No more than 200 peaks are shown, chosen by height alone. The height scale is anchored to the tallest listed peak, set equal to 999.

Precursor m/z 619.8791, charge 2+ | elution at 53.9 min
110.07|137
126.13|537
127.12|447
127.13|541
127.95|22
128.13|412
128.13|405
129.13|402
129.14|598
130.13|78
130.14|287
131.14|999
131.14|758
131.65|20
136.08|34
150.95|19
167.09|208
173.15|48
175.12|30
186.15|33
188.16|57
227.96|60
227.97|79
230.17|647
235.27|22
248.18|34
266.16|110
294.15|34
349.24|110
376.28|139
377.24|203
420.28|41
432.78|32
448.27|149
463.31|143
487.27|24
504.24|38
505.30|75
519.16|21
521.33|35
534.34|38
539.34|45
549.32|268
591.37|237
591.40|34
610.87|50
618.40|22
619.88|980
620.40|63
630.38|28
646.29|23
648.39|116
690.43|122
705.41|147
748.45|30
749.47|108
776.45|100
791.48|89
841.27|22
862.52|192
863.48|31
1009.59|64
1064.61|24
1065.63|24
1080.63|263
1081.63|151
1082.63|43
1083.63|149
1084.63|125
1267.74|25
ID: (tmt)-FATVGASK(tmt) (confidence 99%)
Calculated monoisotopic mass: 1237.7436 Da
Precursor mass error: +0.0 ppm
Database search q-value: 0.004
Observed mass: 1237.744 Da
Peptide ends: one end was not made by the enzyme
Order taken from the database: none
Identified fragments:
tag reporter	126.13
tag reporter	127.12
tag reporter	127.13
tag reporter	128.13
tag reporter	128.13
tag reporter	129.13
tag reporter	129.14
tag reporter	130.13
tag reporter	130.14
tag reporter	131.14
tag reporter	131.14
whole tag	230.17
a1	349.24
y1	376.28
b1	377.24
a2	420.28
b2	448.27
y2	463.31
a3	521.33
y3	534.34
b3	549.32
y4	591.37
precursor-H2O²⁺	610.87
precursor²⁺	619.88
a4	620.40
b4-H2O	630.38
b4	648.39
y5	690.43
b5	705.41
a6	748.45
b6	776.45
y6	791.48
y7	862.52
b7	863.48

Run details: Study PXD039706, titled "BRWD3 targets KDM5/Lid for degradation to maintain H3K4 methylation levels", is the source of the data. The sample was obtained from Drosophila melanogaster. The sample: material: embryos; time: 18-24 h after egg laying; extract: anti-HA immunoprecipitation; mixed conditions: BRWD3-HA IP and Oregon-R control IP, 3 replicates each. Peptides were generated by digestion with trypsin. Fragmentation was carried out by HCD, with Orbitrap Fusion as the instrument.